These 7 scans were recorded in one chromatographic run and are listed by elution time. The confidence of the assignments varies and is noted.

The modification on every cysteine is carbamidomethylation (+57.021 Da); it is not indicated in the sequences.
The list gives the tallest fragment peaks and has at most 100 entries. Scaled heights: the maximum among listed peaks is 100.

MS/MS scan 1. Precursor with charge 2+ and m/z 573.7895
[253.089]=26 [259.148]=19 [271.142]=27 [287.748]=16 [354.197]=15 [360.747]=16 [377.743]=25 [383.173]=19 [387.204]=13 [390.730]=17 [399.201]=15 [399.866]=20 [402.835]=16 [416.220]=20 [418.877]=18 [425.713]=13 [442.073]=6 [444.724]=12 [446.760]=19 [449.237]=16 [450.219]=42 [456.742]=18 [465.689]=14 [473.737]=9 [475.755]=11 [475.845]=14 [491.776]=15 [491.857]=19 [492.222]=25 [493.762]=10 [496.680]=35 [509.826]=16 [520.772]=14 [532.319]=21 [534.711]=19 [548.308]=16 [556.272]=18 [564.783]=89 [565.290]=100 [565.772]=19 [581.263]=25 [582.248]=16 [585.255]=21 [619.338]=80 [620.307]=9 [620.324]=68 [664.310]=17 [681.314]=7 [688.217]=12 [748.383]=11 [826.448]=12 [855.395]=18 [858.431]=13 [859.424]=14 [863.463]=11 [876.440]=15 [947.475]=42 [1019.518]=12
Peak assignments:
- 449.237: y(4)
- 548.308: y(5)
- 619.338: y(6)
- 748.383: y(7)
- 876.440: y(8)
- 947.475: y(9)
- 271.142: b(3)
- 399.201: b(4)
- 858.431: y(8)-H2O
- 859.424: y(8)-NH3
- 581.263: b(6)-H2O
- 582.248: b(6)-NH3
- 681.314: b(7)-NH3
- 855.395: b(9)-NH3
- 564.783: p-H2O++
- 565.290: p-H2O++ 13C
What it could be:
- QAAQQ(deam)AVSSQK (prob. 90%)
Precursor mass error: -2.8 ppm | Order not shown by the fragments: Q1-A2, S8-K11

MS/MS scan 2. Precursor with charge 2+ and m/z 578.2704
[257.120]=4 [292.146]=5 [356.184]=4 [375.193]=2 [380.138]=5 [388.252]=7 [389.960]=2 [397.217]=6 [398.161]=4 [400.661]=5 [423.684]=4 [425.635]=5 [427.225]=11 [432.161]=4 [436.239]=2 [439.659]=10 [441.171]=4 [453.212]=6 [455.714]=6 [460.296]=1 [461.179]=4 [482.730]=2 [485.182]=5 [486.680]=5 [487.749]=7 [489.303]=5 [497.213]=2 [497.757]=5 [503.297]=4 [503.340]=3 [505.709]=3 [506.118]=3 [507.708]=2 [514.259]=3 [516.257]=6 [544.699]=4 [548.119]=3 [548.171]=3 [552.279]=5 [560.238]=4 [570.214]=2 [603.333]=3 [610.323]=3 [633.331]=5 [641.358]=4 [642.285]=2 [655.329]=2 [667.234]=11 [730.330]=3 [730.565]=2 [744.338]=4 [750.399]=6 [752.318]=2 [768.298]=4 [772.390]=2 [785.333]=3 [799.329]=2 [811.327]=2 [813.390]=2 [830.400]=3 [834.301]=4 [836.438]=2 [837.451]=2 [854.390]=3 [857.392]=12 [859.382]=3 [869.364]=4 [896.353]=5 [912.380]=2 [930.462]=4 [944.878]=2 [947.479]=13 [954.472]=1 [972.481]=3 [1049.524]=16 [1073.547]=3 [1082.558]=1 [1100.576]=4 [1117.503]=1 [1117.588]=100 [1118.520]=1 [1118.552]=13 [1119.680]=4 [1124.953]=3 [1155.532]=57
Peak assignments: -
What it could be: unknown

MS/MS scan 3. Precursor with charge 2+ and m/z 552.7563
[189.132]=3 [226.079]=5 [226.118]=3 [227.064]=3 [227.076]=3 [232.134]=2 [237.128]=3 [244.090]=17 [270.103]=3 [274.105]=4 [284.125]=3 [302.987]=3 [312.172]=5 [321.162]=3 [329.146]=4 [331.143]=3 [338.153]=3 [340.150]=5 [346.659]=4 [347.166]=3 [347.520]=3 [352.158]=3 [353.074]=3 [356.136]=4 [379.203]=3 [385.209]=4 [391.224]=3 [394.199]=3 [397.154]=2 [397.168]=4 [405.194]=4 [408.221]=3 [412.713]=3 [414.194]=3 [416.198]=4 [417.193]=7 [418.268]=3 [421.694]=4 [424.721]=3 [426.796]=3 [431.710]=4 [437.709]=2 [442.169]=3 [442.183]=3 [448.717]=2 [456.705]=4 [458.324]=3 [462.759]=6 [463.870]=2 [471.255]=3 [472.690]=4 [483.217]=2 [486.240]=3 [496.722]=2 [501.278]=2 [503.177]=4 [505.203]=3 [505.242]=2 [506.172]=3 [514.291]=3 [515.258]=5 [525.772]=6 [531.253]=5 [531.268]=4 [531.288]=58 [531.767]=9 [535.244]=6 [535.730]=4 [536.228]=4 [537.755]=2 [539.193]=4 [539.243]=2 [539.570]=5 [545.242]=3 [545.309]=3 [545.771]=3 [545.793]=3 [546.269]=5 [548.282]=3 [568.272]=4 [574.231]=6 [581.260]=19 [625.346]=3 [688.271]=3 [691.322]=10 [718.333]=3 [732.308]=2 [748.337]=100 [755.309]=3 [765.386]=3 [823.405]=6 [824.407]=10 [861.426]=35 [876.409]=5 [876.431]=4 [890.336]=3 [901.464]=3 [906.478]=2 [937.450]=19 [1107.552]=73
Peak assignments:
- 531.288: y(5)
- 691.322: y(6)
- 748.337: y(7)
- 861.426: y(8)
- 244.090: b(2)
- 414.194: b(4)
- 574.231: b(5)
- 486.240: y(9)-H2O++
- 226.079: b(2)-H2O
- 227.064: b(2)-NH3
- 340.150: b(3)-NH3
- 397.168: b(4)-NH3
- 755.309: b(7)-NH3
- 331.143: internal-LGC
What it could be:
- DQLGCPTSAR (prob. 50%)
- anything else (prob. 50%)

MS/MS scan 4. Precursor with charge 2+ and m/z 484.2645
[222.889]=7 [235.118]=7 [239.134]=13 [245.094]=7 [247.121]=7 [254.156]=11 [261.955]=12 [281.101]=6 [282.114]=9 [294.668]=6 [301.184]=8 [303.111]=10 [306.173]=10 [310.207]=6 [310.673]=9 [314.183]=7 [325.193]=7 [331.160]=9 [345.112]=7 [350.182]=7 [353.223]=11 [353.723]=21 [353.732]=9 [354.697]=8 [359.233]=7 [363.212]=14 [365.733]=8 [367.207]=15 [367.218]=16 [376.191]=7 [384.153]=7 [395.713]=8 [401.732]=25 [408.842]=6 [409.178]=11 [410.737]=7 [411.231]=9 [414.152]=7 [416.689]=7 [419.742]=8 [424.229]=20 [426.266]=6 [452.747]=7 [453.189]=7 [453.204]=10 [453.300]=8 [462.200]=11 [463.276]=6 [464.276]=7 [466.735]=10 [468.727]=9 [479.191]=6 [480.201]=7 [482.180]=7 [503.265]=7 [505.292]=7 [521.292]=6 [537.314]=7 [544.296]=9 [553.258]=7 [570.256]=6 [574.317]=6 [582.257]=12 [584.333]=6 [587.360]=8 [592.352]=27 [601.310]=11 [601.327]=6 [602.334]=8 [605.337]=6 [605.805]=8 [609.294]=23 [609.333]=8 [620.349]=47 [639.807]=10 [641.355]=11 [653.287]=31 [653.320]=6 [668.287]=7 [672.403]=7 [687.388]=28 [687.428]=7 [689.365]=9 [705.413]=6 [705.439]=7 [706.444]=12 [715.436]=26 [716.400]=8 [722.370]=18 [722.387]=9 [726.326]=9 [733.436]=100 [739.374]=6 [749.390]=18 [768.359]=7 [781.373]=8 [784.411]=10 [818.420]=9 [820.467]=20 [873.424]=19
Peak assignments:
- 544.296: y(5)
- 367.207: b(3)
- 424.229: b(4)
- 620.349: b(6)
- 733.436: b(7)
- 367.218: b(7)++
- 820.467: b(8)
- 410.737: b(8)++
- 350.182: b(3)-NH3
- 503.265: b(5)-H2O
- 602.334: b(6)-H2O
- 716.400: b(7)-NH3
- 401.732: b(8)-H2O++
- 592.352: a(6)
- 705.439: a(7)
What it could be:
- KTHGPVLSE (prob. 98%)
Precursor mass error: +1.0 ppm | Order not shown by the fragments: K1-H3, P5-V6

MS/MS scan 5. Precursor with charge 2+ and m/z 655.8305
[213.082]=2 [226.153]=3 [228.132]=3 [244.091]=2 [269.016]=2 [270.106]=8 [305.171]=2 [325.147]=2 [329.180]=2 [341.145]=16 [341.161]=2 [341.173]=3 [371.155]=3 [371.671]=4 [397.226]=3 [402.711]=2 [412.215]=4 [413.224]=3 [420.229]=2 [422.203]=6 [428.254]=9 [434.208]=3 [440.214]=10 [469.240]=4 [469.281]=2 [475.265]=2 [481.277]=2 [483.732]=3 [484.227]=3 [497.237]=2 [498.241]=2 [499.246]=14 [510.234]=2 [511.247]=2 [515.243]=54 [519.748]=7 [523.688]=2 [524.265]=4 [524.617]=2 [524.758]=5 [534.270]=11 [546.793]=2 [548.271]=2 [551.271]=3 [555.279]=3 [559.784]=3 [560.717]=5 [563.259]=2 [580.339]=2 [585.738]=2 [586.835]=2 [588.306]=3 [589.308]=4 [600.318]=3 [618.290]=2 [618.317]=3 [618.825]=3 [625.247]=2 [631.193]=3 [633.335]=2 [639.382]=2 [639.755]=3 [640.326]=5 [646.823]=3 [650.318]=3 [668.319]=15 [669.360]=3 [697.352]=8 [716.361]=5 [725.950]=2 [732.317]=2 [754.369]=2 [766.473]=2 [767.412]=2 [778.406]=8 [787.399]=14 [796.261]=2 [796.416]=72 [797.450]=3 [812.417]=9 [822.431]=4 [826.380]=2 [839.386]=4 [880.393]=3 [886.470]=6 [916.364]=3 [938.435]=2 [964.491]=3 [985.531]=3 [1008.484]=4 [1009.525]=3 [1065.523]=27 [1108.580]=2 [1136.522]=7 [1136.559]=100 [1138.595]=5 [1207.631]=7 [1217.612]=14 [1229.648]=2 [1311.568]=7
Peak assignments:
- 515.243: y(6)
- 812.417: y(9)
- 226.153: b(2)
- 499.246: b(5)
- 697.352: b(7)
- 796.416: b(8)
- 1008.484: b(10)
- 1065.523: b(11)
- 1136.559: b(12)
- 618.317: b(13)++
- 228.132: y(3)-H2O
- 497.237: y(6)-H2O
- 778.406: b(8)-H2O
- 524.265: b(11)-H2O++
- 524.758: b(11)-NH3++
- 559.784: b(12)-H2O++
- 1217.612: b(13)-H2O
- 669.360: a(7)
- 646.823: p-H2O++
- 244.091: internal-DGA
- 270.106: internal-PDG
- 341.145: internal-PDGA
- 371.155: internal-PSAD
- 440.214: internal-PDGAV
What it could be:
- KPSADPTVPDGAVG (prob. 99%)
Precursor mass error: -3.8 ppm | Order not shown by the fragments: K1-P2, S3-D5, P6-T7, P9-D10

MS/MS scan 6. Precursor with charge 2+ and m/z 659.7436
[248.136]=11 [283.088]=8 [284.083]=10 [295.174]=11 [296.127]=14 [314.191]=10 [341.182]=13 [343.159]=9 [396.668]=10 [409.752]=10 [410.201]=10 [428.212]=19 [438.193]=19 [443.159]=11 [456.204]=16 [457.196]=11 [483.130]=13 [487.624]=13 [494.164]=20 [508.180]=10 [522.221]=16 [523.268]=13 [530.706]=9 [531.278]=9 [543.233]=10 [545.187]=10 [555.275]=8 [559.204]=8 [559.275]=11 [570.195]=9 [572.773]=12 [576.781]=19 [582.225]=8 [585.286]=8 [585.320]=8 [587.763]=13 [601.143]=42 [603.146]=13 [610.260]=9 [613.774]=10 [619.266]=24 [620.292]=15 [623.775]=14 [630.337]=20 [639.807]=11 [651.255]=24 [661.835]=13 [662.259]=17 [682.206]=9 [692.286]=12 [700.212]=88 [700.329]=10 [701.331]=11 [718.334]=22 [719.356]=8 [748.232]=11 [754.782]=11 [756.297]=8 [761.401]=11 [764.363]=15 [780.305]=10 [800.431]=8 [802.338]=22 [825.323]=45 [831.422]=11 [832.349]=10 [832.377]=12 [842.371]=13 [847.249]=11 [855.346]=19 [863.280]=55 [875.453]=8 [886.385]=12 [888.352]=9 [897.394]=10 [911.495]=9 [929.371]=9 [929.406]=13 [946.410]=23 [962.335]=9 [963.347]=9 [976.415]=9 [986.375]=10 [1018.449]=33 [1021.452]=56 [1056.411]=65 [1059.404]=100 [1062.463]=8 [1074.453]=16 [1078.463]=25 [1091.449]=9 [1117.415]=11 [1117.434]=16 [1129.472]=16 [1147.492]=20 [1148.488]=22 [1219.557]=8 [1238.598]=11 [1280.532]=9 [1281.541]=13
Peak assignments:
- 601.143: y(5)
- 700.212: y(6)
- 863.280: y(7)
- 962.335: y(8)
- 1059.404: y(9)
- 456.204: b(5)
- 619.266: b(6)
- 718.334: b(7)
- 832.377: b(8)
- 1056.411: b(10)
- 682.206: y(6)-H2O
- 438.193: b(5)-H2O
- 700.329: b(7)-H2O
- 428.212: a(5)
- 341.182: internal-SGPV
What it could be:
- DSGPVYVNDAED and a potassium ion in place of a proton (+37.956 Da), position not fixed by the fragments (prob. 90%)

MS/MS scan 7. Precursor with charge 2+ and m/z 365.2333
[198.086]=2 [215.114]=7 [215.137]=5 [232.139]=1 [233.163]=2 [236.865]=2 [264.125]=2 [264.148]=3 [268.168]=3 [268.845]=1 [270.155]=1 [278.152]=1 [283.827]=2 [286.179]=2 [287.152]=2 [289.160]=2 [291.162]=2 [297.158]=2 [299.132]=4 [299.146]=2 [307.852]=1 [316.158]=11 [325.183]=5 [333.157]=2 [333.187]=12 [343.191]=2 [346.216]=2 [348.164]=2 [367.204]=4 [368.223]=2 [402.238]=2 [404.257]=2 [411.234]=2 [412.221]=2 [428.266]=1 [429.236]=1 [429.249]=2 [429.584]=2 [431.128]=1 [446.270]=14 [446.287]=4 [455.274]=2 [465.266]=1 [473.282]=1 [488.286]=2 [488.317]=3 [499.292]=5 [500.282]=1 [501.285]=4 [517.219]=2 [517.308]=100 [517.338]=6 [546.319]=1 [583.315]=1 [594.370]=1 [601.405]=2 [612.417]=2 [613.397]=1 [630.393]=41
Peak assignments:
- 232.139: y(2)
- 333.187: y(3)
- 446.270: y(4)
- 517.308: y(5)
- 630.393: y(6)
- 215.114: y(2)-NH3
- 316.158: y(3)-NH3
- 499.292: y(5)-H2O
- 500.282: y(5)-NH3
- 215.137: internal-LT
What it could be:
- VLALTGR (prob. 99%)
Precursor mass error: -3.3 ppm | Order not shown by the fragments: G6-R7

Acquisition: Derived from Caulobacter vibrioides NA1000. Sample details: strain: NA1000; medium: PYE. Proteins were cut into peptides with trypsin. MS/MS acquired on timsTOF Pro.